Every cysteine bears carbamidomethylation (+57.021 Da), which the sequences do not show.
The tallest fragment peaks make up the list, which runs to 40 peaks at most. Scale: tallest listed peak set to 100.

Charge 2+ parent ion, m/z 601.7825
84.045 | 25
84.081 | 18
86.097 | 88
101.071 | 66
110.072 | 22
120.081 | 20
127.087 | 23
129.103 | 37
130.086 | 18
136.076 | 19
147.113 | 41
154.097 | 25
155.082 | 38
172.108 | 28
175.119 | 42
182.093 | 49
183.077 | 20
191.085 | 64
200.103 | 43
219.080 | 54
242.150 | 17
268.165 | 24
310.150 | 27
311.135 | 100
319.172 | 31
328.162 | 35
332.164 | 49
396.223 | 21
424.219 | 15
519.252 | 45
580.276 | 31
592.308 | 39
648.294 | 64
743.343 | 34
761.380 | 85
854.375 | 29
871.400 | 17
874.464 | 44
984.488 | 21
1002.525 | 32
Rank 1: M(+15.99)AIQYGTGSMK
Reliability: 99%
Other possibilities: none found
Modifications: oxidation on M1
Chemical formula: C50H83N13O17S2
Monoisotopic mass: 1201.5471 Da
Precursor error: +2.8 ppm
Share of listed intensity explained: 46%
Backbone bonds with an ion: 5 of 10
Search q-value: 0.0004
Protein: Aspartic protease 4 (asp-4, Q21966)
Position in protein: 153-163
Precursor neutral mass: 1201.550 Da
Fragment annotation:
  86.10 imm(L/I)
  101.07 imm(Q)
  191.09 a2
  219.08 b2
  332.16 b3
  147.11 y1
  155.08 b2-CH4SO
  129.10 y1-H2O
  743.34 y7
  580.28 y6
  854.38 y8-NH3
  84.05 imm(Q-NH3)
  268.17 b3-CH4SO
  984.49 y9
  396.22 b4-CH4SO
  136.08 imm(Y)
  130.09 y1-NH3
  84.08 imm(K-NH3)
  871.40 y8

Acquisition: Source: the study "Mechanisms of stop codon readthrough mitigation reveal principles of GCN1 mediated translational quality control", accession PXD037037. Species in the dataset: Caenorhabditis elegans and Homo sapiens. The enzyme used for digestion was trypsin. Fragmentation was carried out by HCD, with Q Exactive HF as the instrument.